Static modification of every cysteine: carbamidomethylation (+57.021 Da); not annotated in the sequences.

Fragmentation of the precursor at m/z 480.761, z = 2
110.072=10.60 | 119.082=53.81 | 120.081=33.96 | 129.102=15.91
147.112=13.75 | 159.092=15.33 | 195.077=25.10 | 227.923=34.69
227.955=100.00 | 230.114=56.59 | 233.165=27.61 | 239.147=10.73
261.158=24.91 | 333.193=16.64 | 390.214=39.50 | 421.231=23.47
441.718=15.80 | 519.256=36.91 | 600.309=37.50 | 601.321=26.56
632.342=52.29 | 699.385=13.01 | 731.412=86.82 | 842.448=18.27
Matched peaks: 147.112 (y1) | 333.193 (y2) | 390.214 (y3) | 519.256 (y4) | 632.342 (y5) | 731.412 (y6) | 230.114 (b2) | 129.102 (y1-H2O) | 842.448 (y7-NH3) | 421.231 (y7-H2O 2+) | 159.092 (Imm-W)
Match: TQVLEGWK [almost certain]
Formula: C44H69N11O13; Calculated mass: 959.5076 Da; Explained intensity: 48%; Cleavages seen: 6 of 7; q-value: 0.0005; Observed mass: 959.507 Da

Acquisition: Organisms in this study: Mus musculus and Heterocephalus glaber. Sample details: extract: in-gel tryptic digest. The digestion used trypsin. Mass spectrometer: Orbitrap Exploris 480. Fragmentation method: HCD.